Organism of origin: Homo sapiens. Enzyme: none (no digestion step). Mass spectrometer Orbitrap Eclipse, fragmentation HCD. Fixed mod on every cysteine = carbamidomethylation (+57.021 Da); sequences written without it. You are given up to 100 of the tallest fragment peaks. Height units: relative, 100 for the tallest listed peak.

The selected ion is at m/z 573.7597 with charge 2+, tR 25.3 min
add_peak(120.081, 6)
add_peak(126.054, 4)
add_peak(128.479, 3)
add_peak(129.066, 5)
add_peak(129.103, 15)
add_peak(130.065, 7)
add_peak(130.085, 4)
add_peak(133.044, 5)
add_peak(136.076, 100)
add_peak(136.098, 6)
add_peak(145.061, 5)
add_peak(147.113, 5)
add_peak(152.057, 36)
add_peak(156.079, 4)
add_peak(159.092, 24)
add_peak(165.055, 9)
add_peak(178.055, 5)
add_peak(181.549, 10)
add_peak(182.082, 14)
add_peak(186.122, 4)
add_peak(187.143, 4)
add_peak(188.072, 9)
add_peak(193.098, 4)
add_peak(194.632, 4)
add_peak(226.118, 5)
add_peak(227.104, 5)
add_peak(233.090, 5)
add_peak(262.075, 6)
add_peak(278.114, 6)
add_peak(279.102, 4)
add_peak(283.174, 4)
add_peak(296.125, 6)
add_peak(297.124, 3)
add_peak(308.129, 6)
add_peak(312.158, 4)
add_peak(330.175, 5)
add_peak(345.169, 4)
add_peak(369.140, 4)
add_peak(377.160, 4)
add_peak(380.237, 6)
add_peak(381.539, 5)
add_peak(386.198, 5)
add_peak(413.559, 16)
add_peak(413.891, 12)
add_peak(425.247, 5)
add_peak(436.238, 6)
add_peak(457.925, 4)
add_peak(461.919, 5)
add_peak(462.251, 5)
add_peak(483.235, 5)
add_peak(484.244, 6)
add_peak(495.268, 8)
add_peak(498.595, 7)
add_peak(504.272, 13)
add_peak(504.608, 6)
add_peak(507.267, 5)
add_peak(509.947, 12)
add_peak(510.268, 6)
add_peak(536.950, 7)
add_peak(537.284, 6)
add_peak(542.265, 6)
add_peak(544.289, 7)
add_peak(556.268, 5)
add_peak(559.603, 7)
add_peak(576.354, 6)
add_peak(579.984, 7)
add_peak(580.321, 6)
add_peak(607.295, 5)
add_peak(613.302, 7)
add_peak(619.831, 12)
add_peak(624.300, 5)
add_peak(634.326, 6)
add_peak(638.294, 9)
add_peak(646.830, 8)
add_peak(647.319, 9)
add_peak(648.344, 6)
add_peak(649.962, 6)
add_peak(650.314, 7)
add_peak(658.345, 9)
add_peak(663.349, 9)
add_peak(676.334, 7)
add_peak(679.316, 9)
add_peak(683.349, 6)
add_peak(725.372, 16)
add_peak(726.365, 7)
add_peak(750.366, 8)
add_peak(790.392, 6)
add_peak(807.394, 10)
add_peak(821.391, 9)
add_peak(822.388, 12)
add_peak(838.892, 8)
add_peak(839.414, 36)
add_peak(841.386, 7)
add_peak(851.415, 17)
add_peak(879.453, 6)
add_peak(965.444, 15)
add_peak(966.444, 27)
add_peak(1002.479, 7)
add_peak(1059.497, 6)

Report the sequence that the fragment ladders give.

At charge 2+, a precursor m/z of 573.7597 gives a neutral mass of 1145.505 Da.

The y ions, taken from the C-terminus, build up from water plus a proton (19.018):
y1 182.082: +163.064 = Y
y2 296.125: +114.043 = N
y(n) 624.300: +328.175 = an unread stretch
From the last y ion to the intact peptide (MH+): 522.21 = an unread stretch

b series read N-terminus first; origin at a proton (1.007):
b2 145.061: +144.054 = a gap that fits G + S (order open)
b3 308.129: +163.068 = Y
b(n) 679.316: +371.187 = an unread stretch
b(n) 750.366: +71.050 = A
b(n) 851.415: +101.049 = T
b(n) 965.444: +114.029 = N
Whole peptide (MH+, less water) minus the last b ion: 163.06 = Y

Joining the ladders at b 308.129 and y 624.300: 215.09 = a gap that fits N + T, or Q + S (order open)
Joining the ladders at b 679.316 and y 624.300: 156.10 = R

What the steps support is <gap 144.054>Y<gap 215.09>RATNY; they leave the rest open.

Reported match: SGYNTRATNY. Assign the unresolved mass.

- SG: calculated 144.053, observed 144.054
- NT: calculated 215.091, observed 215.09
Calculated mass 1145.510 Da; observed 1145.505 Da.

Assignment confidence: 99%
Fragment assignments: 136.076 imm(Y); 145.061 b(2); 182.082 y(1); 278.114 y(2)-H2O; 279.102 y(2)-NH3; 296.125 y(2); 308.129 b(3); 483.235 b(9)++; 607.295 y(5)-NH3; 624.300 y(5); 679.316 b(6); 725.372 y(6); 750.366 b(7); 821.391 y(7)-H2O; 822.388 y(7)-NH3; 839.414 y(7); 851.415 b(8); 965.444 b(9); 1002.479 y(8); 1059.497 y(9)